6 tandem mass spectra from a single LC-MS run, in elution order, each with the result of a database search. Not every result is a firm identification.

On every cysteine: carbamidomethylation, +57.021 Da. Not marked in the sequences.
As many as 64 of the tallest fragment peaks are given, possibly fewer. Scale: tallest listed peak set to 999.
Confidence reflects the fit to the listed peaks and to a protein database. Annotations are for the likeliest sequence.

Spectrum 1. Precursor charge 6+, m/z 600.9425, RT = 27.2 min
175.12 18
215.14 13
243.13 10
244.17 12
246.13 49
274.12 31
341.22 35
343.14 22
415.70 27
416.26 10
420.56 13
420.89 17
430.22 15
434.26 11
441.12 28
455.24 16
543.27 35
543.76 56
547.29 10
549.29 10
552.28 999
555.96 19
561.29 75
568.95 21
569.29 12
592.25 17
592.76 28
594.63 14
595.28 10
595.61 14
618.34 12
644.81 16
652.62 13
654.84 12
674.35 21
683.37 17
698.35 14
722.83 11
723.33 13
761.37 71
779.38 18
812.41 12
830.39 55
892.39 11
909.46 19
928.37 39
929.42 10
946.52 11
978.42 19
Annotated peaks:
mz,ion
543.27,y_15^3
618.34,y_5
654.84,y_12^2
698.35,y_13^2
928.37,b_17-NH3^2
946.52,y_8
978.42,b_18-H2O^2
ID: EQHQHSDLDSNQTHSAGTMTSSSSTTNIDDLKK
Match confidence: tentative

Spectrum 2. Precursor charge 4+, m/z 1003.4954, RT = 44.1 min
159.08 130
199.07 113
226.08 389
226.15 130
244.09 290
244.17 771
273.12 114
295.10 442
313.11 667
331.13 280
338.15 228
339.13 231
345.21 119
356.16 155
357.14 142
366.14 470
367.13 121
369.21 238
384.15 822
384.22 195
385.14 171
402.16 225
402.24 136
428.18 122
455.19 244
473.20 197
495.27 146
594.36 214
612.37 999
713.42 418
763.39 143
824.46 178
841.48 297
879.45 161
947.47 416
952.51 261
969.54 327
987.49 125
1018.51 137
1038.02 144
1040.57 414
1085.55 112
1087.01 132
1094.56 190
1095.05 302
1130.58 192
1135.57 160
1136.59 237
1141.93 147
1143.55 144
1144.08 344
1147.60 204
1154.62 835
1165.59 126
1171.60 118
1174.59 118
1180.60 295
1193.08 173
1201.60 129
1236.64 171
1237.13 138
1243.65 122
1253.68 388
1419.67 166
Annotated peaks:
mz,ion
159.08,int(SA)
226.08,b_2-H2O
226.15,y_2-H2O
244.09,b_2
244.17,y_2
273.12,int(NSA)
313.11,b_3-H2O
331.13,b_3
345.21,y_3
369.21,int(TPLG)
384.15,b_4-H2O
384.22,y_4-H2O
402.16,b_4
402.24,y_4
455.19,b_5-H2O
473.20,b_5
594.36,y_6-H2O
612.37,y_6
713.42,y_7
824.46,y_8-NH3
841.48,y_8
952.51,y_9-NH3
969.54,y_9
1040.57,y_10
1154.62,y_11
1253.68,y_12
1419.67,b_15-H3PO4
ID: ENSAAPS(+79.97)PGRPQSASPAKEEQKSETLVNAQQTPLGTPK
Match confidence: tentative
Competing matches: ENSAAPSPGRPQSAS(+79.97)PAKEEQKSETLVNAQQTPLGTPK - speculative; ENSAAPSPGRPQS(+79.97)ASPAKEEQKSETLVNAQQTPLGTPK - speculative

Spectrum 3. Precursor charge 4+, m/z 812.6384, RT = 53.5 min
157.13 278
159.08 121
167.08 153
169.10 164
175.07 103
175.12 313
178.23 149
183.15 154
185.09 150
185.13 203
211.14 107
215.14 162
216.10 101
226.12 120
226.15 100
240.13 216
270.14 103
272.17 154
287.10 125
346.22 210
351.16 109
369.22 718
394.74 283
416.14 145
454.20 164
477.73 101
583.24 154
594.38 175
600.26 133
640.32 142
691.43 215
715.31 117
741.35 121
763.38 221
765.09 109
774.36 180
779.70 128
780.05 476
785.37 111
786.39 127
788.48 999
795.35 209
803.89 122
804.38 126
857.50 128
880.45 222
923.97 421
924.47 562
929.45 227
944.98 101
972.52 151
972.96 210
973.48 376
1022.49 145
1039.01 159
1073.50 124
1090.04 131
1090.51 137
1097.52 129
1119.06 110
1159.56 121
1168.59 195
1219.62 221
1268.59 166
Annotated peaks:
mz,ion
157.13,a_2
159.08,int(TG)
175.07,int(SS)
175.12,y_1
185.13,b_2
215.14,int(IT)
226.15,int(PK)
272.17,y_2
287.10,int(DGN)
346.22,y_6^2
369.22,y_3
394.74,y_7^2
416.14,int(DGNE)
454.20,b_5-NH3
583.24,b_6-NH3
594.38,y_5
600.26,b_6
691.43,y_6
788.48,y_7
857.50,y_8-H3PO4
880.45,y_16-H3PO4^2
923.97,y_17-H3PO4^2
924.47,y_17-H3PO4^2 iso1
929.45,y_16^2
972.52,y_9-H3PO4
972.96,y_17^2
1022.49,y_18^2
1039.01,y_19-H3PO4^2
1073.50,b_11
1168.59,y_22-H3PO4^2
ID: IADGNEITTGTMVSSIDSEKQDS(+79.97)PPPKPPR
Match confidence: good
Error: +4.0 ppm

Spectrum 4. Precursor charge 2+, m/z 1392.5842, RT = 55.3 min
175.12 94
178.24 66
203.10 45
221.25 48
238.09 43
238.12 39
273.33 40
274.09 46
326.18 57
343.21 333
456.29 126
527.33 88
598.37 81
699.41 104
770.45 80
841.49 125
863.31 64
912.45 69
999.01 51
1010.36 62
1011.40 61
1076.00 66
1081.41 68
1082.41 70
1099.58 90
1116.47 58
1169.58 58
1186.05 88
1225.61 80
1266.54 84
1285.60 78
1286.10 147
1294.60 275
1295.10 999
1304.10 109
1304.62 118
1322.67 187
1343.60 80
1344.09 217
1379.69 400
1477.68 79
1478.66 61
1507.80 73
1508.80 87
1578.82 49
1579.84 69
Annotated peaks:
mz,ion
175.12,y_1
326.18,y_3-NH3
343.21,y_3
456.29,y_4
527.33,y_5
598.37,y_6
699.41,y_7
770.45,y_8
841.49,y_9
1081.41,b_10-H3PO4
1082.41,b_10-H3PO4 iso1
1099.58,y_11
1225.61,y_13-H3PO4
1266.54,b_12-H3PO4
1322.67,y_14-H3PO4
1379.69,y_15-H3PO4
1477.68,y_15
1507.80,y_16-H3PO4
1508.80,y_16-H3PO4 iso1
1578.82,y_17-H3PO4
ID: AFYGS(+79.97)EEDEAKGPGS(+79.97)EEAATAALPAR
Match confidence: firm
Error: +6.2 ppm

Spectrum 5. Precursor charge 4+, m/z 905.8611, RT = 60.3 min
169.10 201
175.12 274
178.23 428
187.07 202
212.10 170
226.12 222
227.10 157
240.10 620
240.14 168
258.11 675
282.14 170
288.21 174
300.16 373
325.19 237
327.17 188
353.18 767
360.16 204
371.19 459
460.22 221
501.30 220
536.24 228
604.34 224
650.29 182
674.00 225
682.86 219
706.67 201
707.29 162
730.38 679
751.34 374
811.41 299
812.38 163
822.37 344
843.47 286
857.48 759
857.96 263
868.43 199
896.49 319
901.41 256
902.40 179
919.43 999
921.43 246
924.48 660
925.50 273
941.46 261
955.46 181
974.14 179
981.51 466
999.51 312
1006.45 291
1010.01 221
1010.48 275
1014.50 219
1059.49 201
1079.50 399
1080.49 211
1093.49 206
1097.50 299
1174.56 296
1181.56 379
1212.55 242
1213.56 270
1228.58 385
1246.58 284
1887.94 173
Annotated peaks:
mz,ion
187.07,b_2
282.14,b_3-H2O
300.16,b_3
460.22,y_9^2
650.29,y_6
751.34,y_7
822.37,y_8
901.41,y_9-H2O
902.40,y_9-NH3
919.43,y_9
1006.45,y_10
1093.49,y_11
1246.58,b_11
ID: EGILADCEKETCS(+79.97)PVS(+79.97)EGEEFSSPATNTCGAK
Match confidence: tentative
Competing matches: EGILADCEKET(+79.97)CS(+79.97)PVSEGEEFSSPATNTCGAK - speculative; EGIALDCEKETCS(+79.97)PVS(+79.97)EGEEFSSPATNTCGAK - speculative

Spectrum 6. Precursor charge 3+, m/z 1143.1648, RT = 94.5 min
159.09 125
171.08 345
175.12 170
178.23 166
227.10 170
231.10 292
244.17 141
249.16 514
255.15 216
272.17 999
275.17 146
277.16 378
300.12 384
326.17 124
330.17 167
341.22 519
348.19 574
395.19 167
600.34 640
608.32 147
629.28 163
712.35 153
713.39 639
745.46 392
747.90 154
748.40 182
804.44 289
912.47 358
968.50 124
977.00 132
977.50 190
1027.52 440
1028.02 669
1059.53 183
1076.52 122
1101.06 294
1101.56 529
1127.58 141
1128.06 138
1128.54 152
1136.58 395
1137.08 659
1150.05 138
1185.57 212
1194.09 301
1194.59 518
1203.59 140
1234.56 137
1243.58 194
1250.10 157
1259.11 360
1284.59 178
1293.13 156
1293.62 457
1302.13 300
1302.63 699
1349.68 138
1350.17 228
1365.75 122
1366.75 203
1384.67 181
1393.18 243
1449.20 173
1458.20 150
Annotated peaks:
mz,ion
171.08,b_2-H3PO4
175.12,y_1
255.15,y_2-NH3
272.17,y_2
300.12,b_3-H3PO4
330.17,int(ESL)
608.32,y_10^2
629.28,b_6-H3PO4
713.39,y_12^2
747.90,y_13-H3PO4^2
748.40,y_13-H3PO4^2 iso1
804.44,y_14-H3PO4^2
912.47,y_8-H2O
977.00,y_17-H3PO4^2
977.50,y_17-H3PO4^2 iso1
1027.52,y_18-H3PO4^2
1028.02,y_18-H3PO4^2 iso1
1059.53,y_9
1076.52,y_18^2
1101.06,y_19-H3PO4^2
1101.56,y_19-H3PO4^2 iso1
1136.58,y_20-H3PO4^2
1137.08,y_20-H3PO4^2 iso1
1150.05,y_19^2
1185.57,y_20^2
1194.09,y_21-H3PO4^2
1194.59,y_21-H3PO4^2 iso1
1234.56,y_21-NH3^2
1302.13,y_23-H3PO4^2
1302.63,y_23-H3PO4^2 iso1
ID: S(+79.97)TEESLSEDAFTESELS(+79.97)PIREELLSSEPR
Match confidence: tentative
Competing matches: ST(+79.97)EESLSEDAFTESELS(+79.97)PIREELLSSEPR - speculative; STEES(+79.97)LSEDAFTESELS(+79.97)PIREELLSSEPR - speculative

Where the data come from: The biological material was derived from Mus musculus. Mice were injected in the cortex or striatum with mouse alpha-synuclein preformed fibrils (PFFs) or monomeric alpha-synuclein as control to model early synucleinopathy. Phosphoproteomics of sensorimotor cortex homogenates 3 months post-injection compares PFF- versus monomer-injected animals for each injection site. Conditions of this sample: strain: C57; material: sensorimotor cortex homogenate; treatment: monomeric alpha-synuclein (control); time: 3 months post-injection; extract: phosphopeptide enrichment (PolyMAC). The peptides result from digestion with trypsin. MS/MS on Orbitrap Fusion Lumos, fragmentation by HCD.